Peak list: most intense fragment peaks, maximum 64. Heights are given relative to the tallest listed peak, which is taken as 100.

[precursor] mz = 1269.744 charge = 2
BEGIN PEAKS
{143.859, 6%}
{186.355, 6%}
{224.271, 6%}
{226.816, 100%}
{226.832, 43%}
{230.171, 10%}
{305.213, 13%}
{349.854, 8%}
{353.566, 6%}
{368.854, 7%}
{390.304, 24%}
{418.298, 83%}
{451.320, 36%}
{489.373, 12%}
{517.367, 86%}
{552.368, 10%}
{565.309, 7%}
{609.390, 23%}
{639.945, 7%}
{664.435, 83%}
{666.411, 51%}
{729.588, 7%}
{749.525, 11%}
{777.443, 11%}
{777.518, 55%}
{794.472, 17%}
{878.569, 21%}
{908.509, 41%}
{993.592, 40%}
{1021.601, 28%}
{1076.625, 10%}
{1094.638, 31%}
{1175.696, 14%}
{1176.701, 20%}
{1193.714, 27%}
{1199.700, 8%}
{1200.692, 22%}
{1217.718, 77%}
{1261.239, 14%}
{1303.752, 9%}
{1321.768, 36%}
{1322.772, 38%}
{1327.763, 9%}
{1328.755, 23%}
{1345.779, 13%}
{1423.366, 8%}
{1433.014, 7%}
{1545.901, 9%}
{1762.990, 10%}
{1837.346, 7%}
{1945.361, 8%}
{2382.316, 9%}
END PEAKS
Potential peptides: {"(+304.21)-LVFITDTVQPVINQGGTK(+304.21)": "99%"}
Theoretical neutral mass: 2537.4714 Da
Matched intensity: 80%
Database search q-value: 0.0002
Precursor neutral mass: 2537.473 Da
Annotation: 451.32 = y1, 552.37 = y2, 609.39 = y3, 666.41 = y4, 794.47 = y5, 908.51 = y6, 1021.60 = y7, 1217.72 = y9, 1345.78 = y10, 1545.90 = y12, 418.30 = b1, 517.37 = b2, 664.44 = b3, 777.52 = b4, 878.57 = b5, 993.59 = b6, 1094.64 = b7, 1193.71 = b8, 1321.77 = b9, 777.44 = y5-NH3, 1199.70 = y9-H2O, 1200.69 = y9-NH3, 1327.76 = y10-H2O, 1328.76 = y10-NH3, 1076.63 = b7-H2O, 1175.70 = b8-H2O, 1303.75 = b9-H2O, 390.30 = a1, 489.37 = a2, 749.53 = a4, 1261.24 = precursor-NH3^2, 305.21 = tag ion, 1176.70 = b8-H2O 13C, 1322.77 = b9 13C

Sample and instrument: Proteins were proteolysed with trypsin. Measured on Orbitrap Fusion Lumos.